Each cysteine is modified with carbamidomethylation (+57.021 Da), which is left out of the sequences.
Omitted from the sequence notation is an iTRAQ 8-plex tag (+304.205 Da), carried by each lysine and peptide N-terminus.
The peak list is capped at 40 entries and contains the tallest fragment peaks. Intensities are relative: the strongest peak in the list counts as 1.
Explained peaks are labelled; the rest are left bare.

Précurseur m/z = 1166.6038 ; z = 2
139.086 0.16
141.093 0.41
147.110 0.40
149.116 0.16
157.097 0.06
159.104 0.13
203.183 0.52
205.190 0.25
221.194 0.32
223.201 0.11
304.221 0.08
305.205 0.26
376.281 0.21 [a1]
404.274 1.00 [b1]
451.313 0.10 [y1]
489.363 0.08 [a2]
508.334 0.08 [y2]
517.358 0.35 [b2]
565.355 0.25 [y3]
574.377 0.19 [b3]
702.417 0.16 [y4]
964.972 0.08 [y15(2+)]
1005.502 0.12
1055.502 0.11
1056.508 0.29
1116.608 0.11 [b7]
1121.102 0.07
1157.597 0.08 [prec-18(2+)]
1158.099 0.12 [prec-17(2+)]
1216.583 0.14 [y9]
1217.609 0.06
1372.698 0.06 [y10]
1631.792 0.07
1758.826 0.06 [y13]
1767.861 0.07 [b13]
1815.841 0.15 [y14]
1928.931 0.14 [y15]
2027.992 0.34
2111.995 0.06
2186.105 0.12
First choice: VLGPCERPGACEHGGK (confidence 0.99)
Precursor error: -4.6 ppm
Explained intensity: 46%
Cleavages seen: 9 of 15
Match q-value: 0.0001
Source protein: Neurexin-4 (C7M84_022468, A0A423U6L7)
Location: 380-395
Termini: one end was not made by the enzyme

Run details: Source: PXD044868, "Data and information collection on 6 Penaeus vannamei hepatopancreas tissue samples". The biological source of the sample is Penaeus vannamei. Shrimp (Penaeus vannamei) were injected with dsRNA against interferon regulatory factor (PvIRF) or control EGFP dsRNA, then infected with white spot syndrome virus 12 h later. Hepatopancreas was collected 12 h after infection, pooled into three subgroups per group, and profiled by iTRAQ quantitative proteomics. The sample: material: hepatopancreas; treatment: white spot syndrome virus infection; time: 12 h post infection. Enzyme: trypsin. Instrument | Q Exactive HF.